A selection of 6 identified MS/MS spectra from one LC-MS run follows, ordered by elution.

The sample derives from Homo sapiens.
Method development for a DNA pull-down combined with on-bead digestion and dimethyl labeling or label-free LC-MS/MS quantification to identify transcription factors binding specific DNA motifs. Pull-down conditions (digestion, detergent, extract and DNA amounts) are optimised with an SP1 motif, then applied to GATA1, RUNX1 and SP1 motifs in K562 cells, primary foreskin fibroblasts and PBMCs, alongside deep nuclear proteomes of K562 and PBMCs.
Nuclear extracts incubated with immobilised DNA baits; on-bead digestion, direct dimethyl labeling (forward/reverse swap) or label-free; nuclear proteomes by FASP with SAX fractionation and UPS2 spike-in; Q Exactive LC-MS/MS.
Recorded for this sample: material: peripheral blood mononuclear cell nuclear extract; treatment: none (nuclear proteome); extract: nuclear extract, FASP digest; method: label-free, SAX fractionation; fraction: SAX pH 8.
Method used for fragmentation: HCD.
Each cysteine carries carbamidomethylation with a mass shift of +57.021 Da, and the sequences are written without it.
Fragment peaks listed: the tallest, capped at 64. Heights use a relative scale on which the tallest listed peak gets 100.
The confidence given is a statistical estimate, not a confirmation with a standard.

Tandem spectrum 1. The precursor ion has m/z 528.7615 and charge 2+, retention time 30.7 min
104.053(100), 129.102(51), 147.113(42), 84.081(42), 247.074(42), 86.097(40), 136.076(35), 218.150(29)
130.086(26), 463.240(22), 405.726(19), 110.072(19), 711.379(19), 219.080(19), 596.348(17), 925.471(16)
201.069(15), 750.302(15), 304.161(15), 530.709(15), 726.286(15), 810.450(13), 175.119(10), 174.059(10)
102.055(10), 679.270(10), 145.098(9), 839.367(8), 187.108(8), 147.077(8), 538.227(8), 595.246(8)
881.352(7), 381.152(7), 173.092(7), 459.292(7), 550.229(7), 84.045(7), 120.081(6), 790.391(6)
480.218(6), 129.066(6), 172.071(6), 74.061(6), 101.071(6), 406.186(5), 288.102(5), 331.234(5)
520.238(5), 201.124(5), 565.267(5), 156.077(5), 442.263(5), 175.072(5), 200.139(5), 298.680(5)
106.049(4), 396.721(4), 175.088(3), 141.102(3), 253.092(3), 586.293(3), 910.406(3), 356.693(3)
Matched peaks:
Imm-Q-NH3 84.045
Imm-K-NH3 84.081
Imm-L/I 86.097
Imm-Q 101.071
Imm-M 104.053
Imm-H 110.072
y_1-H2O 129.102
y_1-NH3 130.086
y_1 147.113
y_2-H2O 200.139
y_2-NH3 201.124
y_2 218.150
a_2 219.080
b_2 247.074
internal DH 253.092
y_5^2 298.680
y_3 331.234
internal DHQ 381.152
y_7-H2O^2 396.721
y_7^2 405.726
y_4-NH3 442.263
y_4 459.292
y_8^2 463.240
internal VDHQ 480.218
y_5 596.348
y_6 711.379
b_6 726.286
y_7 810.450
b_7 839.367
b_8 910.406
y_8 925.471
Candidate: MDVDHQIAK - 0.99
Formula: C44H73N13O15S | Theoretical neutral mass: 1055.5070 Da | Backbone bonds with an ion: 8 of 8 | Neutral mass: 1055.508 Da

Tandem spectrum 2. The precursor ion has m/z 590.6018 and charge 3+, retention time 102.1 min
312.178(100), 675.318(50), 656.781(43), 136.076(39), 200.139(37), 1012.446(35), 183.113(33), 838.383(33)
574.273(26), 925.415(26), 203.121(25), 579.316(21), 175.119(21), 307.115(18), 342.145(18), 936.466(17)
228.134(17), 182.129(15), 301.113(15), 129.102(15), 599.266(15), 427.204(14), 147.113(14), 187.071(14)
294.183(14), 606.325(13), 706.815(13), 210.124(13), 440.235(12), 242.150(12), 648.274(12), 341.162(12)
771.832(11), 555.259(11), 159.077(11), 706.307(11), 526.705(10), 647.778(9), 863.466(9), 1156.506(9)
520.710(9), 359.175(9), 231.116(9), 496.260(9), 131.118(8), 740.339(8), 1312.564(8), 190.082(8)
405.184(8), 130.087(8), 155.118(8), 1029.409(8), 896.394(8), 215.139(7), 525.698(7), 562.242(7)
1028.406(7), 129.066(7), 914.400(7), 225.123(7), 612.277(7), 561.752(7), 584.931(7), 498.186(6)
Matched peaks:
Imm-Y 136.076
y_1 175.119
a_2 200.139
internal VM-CO 203.121
b_2-H2O 210.124
b_2 228.134
internal VM 231.116
internal N(+0.98)GQ 301.113
y_2 312.178
b_3-H2O 341.162
b_3-NH3 342.145
b_3 359.175
y_3 427.204
b_4-H2O 440.235
b_5-H2O 555.259
y_9-H2O^2 561.752
y_9-NH3^2 562.242
y_4 574.273
parent-NH3^3 584.931
y_10^2 599.266
b_6-H2O 612.277
y_11-H2O^2 647.778
y_11-H2O^2 M+1 648.274
y_11^2 656.781
y_5 675.318
b_7-H2O 740.339
y_13^2 771.832
y_6 838.383
b_9-H2O 914.400
y_7 925.415
y_8 1012.446
y_11 1312.564
Candidate: QVMVN(+0.98)GQSSYTFDHR - 0.98
Formula: C75H112N22O26S | Theoretical neutral mass: 1768.7839 Da | Backbone bonds with an ion: 12 of 14 | Neutral mass: 1768.784 Da

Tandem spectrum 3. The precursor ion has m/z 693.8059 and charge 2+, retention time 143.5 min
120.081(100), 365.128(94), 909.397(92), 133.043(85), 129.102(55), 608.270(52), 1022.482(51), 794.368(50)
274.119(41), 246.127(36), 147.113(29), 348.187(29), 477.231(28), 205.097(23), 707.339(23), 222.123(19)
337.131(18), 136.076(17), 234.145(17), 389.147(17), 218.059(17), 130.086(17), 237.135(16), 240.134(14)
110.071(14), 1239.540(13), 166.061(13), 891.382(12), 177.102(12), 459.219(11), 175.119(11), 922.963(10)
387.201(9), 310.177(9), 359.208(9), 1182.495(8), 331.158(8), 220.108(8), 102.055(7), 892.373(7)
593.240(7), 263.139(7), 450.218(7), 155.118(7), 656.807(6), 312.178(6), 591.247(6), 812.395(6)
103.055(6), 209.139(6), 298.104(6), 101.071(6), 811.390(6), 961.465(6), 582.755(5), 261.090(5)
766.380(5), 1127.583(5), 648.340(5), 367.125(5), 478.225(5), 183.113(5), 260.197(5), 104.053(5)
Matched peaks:
Imm-E 102.055
Imm-M 104.053
Imm-F 120.081
y_1-H2O 129.102
y_1-NH3 130.086
Imm-C(cam) 133.043
y_1 147.113
a_2 177.102
b_2 205.097
internal GC 218.059
y_2 234.145
internal CL-CO 246.127
internal ME 261.090
internal CL 274.119
y_3-NH3 331.158
a_3 337.131
y_3 348.187
b_3 365.128
internal CLD 389.147
y_4-H2O 459.219
y_4 477.231
y_10-H2O^2 582.755
y_5-NH3 591.247
b_5 593.240
y_5 608.270
y_6 707.339
y_7 794.368
y_8-H2O 891.382
b_8-H2O 892.373
y_8 909.397
y_9 1022.482
y_11 1239.540
Candidate: FGCLDSVMENSK - 0.99
Formula: C57H91N15O21S2 | Theoretical neutral mass: 1385.5955 Da | Backbone bonds with an ion: 11 of 11 | Neutral mass: 1385.597 Da

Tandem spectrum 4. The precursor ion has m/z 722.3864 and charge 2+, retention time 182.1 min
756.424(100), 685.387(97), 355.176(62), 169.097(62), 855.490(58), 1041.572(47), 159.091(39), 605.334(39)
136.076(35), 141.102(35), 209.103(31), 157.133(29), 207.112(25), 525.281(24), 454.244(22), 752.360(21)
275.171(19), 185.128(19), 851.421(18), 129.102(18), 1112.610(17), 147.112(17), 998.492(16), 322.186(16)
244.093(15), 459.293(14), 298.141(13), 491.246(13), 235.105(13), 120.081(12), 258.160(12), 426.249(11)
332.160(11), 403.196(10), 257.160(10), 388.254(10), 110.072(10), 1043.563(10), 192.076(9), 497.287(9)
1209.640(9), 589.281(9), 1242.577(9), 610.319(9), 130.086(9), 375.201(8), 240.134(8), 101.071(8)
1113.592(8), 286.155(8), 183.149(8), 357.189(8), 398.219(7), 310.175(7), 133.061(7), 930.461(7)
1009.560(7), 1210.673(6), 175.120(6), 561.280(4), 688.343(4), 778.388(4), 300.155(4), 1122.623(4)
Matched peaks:
Imm-Q 101.071
y_1-H2O 129.102
y_1-NH3 130.086
Imm-Y 136.076
internal AP-CO 141.102
y_1 147.112
internal AL-CO 157.133
Imm-W 159.091
internal AP 169.097
internal AL 185.128
a_2 207.112
b_2 235.105
internal APA 240.134
y_2-H2O 257.160
internal WV-CO 258.160
y_2 275.171
internal WV 286.155
internal APE 298.141
b_3 332.160
internal PAW 355.176
internal AWV 357.189
a_4 375.201
y_3 388.254
b_4 403.196
internal PAWV 454.244
y_4 459.293
internal PAWVA 525.281
a_5 561.280
b_5 589.281
y_11^2 605.334
y_6 685.387
b_6 688.343
y_7 756.424
y_8 855.490
y_9 1041.572
y_10 1112.610
Candidate: YAPAWVAPEALQK - 0.99
Formula: C69H102N16O18 | Theoretical neutral mass: 1442.7558 Da | Backbone bonds with an ion: 10 of 12 | Neutral mass: 1442.758 Da

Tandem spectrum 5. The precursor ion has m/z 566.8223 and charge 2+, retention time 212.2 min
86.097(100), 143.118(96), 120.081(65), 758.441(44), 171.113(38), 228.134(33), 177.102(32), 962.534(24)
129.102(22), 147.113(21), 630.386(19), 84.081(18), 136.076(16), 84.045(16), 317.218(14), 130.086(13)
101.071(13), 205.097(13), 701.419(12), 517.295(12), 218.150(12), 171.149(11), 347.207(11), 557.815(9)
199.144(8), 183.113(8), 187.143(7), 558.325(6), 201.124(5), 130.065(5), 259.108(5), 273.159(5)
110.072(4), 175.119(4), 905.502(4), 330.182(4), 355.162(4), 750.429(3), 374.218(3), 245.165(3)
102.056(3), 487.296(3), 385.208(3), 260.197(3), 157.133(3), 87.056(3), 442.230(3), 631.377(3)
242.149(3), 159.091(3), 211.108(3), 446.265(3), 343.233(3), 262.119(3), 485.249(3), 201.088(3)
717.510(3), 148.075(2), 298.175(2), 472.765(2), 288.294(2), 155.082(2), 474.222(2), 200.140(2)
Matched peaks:
Imm-E-H2O 84.045
Imm-K-NH3 84.081
Imm-L/I 86.097
Imm-E 102.056
Imm-F 120.081
y_1-H2O 129.102
y_1-NH3 130.086
a_2 143.118
y_1 147.113
b_2 171.113
internal GF-CO 177.102
a_3 200.140
internal AE 201.088
y_2-NH3 201.124
internal GF 205.097
y_2 218.150
b_3 228.134
internal GAL 242.149
internal GFG 262.119
y_3 317.218
internal ALAE 385.208
y_4 446.265
y_10-H2O^2 472.765
b_6-H2O 485.249
y_5 517.295
parent-H2O^2 557.815
y_6 630.386
y_7 701.419
y_8 758.441
y_9 905.502
y_10 962.534
Candidate: GLGFGALAEVAK - 0.99
Formula: C52H85N13O15 | Theoretical neutral mass: 1131.6288 Da | Backbone bonds with an ion: 10 of 11 | Neutral mass: 1131.630 Da

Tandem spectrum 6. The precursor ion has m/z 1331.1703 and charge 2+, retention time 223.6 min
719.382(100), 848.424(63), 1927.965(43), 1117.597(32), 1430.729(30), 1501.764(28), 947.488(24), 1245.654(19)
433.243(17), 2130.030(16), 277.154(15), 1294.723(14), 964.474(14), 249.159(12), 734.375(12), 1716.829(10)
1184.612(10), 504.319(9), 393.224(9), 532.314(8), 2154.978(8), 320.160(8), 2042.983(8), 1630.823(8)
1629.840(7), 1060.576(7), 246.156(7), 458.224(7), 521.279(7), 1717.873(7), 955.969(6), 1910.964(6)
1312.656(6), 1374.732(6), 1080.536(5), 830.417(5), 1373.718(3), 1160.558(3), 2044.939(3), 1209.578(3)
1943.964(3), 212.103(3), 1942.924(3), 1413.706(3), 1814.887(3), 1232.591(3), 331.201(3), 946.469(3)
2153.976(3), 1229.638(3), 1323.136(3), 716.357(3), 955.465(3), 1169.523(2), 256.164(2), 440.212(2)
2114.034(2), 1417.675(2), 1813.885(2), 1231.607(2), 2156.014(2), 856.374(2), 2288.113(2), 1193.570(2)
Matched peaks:
internal PN 212.103
y_2 246.156
a_2 249.159
internal VGV 256.164
b_2 277.154
y_3 393.224
b_4 433.243
a_5 504.319
y_4 521.279
b_5 532.314
b_7-H2O 716.357
y_6 719.382
b_7 734.375
y_7-H2O 830.417
y_7 848.424
y_8 947.488
y_18-H2O^2 955.465
y_18-NH3^2 955.969
y_18^2 964.474
y_9 1060.576
y_10 1117.597
b_11 1160.558
b_12 1231.607
y_11 1245.654
y_12 1373.718
y_13-NH3 1413.706
y_13 1430.729
y_14 1501.764
y_15 1629.840
b_18 1813.885
b_18 M+1 1814.887
y_18-NH3 1910.964
y_18 1927.965
b_19 1942.924
y_19 2042.983
y_20 2130.030
Candidate: YLVGVSDPNSQAGQQGLVEPTQFAR - 0.99
Formula: C116H181N33O39 | Theoretical neutral mass: 2660.3194 Da | Backbone bonds with an ion: 18 of 24 | Neutral mass: 2660.326 Da